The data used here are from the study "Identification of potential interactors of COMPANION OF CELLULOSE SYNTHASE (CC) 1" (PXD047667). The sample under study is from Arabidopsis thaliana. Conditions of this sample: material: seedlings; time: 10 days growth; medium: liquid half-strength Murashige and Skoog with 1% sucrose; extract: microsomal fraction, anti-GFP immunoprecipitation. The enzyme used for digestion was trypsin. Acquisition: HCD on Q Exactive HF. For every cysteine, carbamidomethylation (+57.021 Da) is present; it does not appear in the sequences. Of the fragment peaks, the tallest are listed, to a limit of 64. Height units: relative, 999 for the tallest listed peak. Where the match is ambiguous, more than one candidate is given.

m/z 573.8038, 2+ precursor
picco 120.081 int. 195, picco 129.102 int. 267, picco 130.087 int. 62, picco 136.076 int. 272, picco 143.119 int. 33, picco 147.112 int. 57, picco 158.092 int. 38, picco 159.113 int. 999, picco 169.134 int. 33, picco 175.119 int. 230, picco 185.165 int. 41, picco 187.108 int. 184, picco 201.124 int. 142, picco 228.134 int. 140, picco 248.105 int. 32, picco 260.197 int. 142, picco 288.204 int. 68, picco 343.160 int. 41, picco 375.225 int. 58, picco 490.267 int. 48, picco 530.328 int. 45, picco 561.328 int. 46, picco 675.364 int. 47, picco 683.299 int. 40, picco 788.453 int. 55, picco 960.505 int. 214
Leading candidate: SVGDLNSVDLK (confidence 99%)
Theoretical neutral mass: 1145.5928 Da | Error: +0.2 ppm | Explained intensity: 65% | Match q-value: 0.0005 | Stretches of unproven order: S1-V2, G3-D4, S7-V8
Ions assigned: 159.113 is a2, 129.102 is y1-18, 960.505 is y9, 187.108 is b2, 260.197 is y2, 228.134 is LN internal, 130.087 is y1-17, 375.225 is y3, 147.112 is y1, 788.453 is y7, 675.364 is y6, 561.328 is y5, 343.160 is DLN internal